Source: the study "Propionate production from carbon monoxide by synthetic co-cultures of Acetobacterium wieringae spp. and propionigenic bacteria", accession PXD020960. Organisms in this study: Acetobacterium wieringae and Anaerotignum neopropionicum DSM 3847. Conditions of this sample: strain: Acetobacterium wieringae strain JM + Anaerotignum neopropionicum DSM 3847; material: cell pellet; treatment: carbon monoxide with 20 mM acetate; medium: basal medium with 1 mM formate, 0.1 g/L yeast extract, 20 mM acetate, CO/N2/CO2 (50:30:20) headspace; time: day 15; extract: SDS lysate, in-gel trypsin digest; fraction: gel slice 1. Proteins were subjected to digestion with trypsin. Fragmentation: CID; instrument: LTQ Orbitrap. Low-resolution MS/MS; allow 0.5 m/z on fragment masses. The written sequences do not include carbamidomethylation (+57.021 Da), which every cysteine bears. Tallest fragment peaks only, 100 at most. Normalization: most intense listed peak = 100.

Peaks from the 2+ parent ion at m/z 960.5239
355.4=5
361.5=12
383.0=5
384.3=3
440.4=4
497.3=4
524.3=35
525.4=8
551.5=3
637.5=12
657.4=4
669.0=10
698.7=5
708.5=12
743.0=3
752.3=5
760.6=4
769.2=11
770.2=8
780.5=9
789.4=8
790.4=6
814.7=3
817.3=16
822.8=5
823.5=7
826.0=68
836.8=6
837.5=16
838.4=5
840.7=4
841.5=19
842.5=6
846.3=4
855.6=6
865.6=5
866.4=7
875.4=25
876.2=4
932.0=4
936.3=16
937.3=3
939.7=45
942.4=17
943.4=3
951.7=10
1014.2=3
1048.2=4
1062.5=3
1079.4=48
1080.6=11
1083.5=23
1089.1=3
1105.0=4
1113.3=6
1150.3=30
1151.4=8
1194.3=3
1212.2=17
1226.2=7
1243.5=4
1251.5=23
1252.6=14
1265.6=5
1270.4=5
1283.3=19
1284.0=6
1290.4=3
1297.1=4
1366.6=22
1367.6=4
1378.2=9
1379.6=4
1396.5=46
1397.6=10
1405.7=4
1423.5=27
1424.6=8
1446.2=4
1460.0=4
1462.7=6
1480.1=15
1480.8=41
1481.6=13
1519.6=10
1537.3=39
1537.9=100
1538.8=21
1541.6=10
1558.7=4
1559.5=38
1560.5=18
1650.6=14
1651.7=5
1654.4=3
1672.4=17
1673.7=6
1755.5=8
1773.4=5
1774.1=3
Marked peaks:
383.0	b4
497.3	b6
524.3	y4
525.4	y4 13C
669.0	b8
708.5	y6
752.3	b9-H2O
769.2	y15++
826.0	y16++
837.5	y7
838.4	y7 13C
841.5	b10
842.5	b10 13C
875.4	y17++
936.3	b11-H2O
937.3	b11-H2O 13C
951.7	precursor-H2O++
1062.5	y9-NH3
1079.4	y9
1083.5	b12
1150.3	y10
1151.4	y10 13C
1194.3	b13-H2O
1212.2	b13
1251.5	y11
1252.6	y11 13C
1265.6	b14-H2O
1283.3	b14
1366.6	y12
1367.6	y12 13C
1396.5	b15
1397.6	b15 13C
1423.5	y13
1424.6	y13 13C
1480.8	y14
1481.6	y14 13C
1519.6	y15-H2O
1537.9	y15
1538.8	y15 13C
1541.6	b16-H2O
1559.5	b16
1560.5	b16 13C
1650.6	y16
1651.7	y16 13C
Matches:
* VAVIGGGDTALEEALYLTK 99%
Mods: none
Chemical formula: C86H142N20O29
Monoisotopic mass: 1919.0252 Da
Explained intensity: 67%
Bond coverage: 14 of 18
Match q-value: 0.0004
Source protein: Thioredoxin reductase (trxB, A0ABY6HH66)
Protein positions: 145-163
Neutral mass: 1919.033 Da